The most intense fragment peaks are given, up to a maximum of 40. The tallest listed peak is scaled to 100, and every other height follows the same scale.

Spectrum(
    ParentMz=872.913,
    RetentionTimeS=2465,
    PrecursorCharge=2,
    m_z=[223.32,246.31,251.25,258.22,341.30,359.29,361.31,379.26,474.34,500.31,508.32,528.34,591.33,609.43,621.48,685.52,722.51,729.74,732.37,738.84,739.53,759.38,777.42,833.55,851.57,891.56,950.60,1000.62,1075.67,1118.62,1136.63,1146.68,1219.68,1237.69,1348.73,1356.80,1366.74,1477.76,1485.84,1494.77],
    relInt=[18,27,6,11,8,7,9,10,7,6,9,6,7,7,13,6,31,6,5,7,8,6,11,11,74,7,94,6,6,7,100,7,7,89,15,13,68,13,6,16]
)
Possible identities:
  SYQETWVETFLDAR 99%
Formula: C79H113N19O26
Monoisotopic mass: 1743.8104 Da
Bond coverage: 11 of 13
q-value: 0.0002
Observed mass: 1743.811 Da
Identified fragments: 223.32 a2; 246.31 y2; 251.25 b2; 361.31 y3; 379.26 b3; 474.34 y4; 508.32 b4; 591.33 b5-18; 609.43 b5; 621.48 y5; 722.51 y6; 777.42 b6-18; 833.55 y7-18; 851.57 y7; 950.60 y8; 1118.62 y9-18; 1136.63 y9; 1219.68 y10-18; 1237.69 y10; 1348.73 y11-18; 1356.80 a11; 1366.74 y11; 1477.76 y12-17; 1494.77 y12

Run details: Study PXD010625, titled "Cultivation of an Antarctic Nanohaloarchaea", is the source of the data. Sample details: run type: fraction series; organism: Candidatus Nanohaloarchaeum antarcticus with Halorubrum lacusprofundi (enrichment co-culture); material: cells (whole cell protein extract); extract: SDS-PAGE gel slice, in-gel trypsin digest; fraction: gel slice 52-95 kDa. The protease used was trypsin. Instrument | Orbitrap Fusion Lumos. The fragment scans are low resolution (about ±0.5 m/z).